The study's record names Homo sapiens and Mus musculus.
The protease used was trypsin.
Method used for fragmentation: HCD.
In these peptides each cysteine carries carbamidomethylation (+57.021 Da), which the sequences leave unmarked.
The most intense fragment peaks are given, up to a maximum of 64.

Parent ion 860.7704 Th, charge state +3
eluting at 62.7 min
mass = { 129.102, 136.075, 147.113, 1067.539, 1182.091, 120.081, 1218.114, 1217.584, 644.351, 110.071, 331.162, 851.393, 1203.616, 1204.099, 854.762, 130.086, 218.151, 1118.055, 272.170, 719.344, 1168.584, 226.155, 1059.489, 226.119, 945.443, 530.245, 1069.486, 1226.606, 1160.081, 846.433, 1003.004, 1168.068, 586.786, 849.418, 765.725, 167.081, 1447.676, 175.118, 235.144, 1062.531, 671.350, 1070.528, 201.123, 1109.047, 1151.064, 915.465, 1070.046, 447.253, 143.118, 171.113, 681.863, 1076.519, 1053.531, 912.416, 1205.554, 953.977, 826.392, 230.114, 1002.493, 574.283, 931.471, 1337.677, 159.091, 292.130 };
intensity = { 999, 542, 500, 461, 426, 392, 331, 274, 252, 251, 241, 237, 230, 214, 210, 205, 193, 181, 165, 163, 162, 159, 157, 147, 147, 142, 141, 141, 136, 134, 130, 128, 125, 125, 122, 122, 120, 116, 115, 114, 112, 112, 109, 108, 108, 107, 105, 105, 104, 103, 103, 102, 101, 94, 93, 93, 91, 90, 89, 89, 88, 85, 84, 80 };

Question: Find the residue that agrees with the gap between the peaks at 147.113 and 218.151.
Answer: A difference of 71.038 is observed; it matches alanine (A), residue mass 71.037.

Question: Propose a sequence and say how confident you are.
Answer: GIDRYNPENLATLERYVETQAK (confident, 99%)

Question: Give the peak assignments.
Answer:
y1-H2O 129.102
y1-NH3 130.086
immonium Y 136.075
a2 143.118
y1 147.113
b2 171.113
y2-NH3 201.123
y2 218.151
y4 447.253
b9(2+) 530.245
b10(2+) 586.786
b6 719.344
y19(3+) 765.725
prec-H2O(3+) 854.762
y16(2+) 931.471
b8 945.443
b17(2+) 1003.004
b9 1059.489
b18(2+) 1067.539
y18(2+) 1070.046
b19-H2O(2+) 1109.047
b19(2+) 1118.055
b20(2+) 1182.091
b21(2+) 1217.584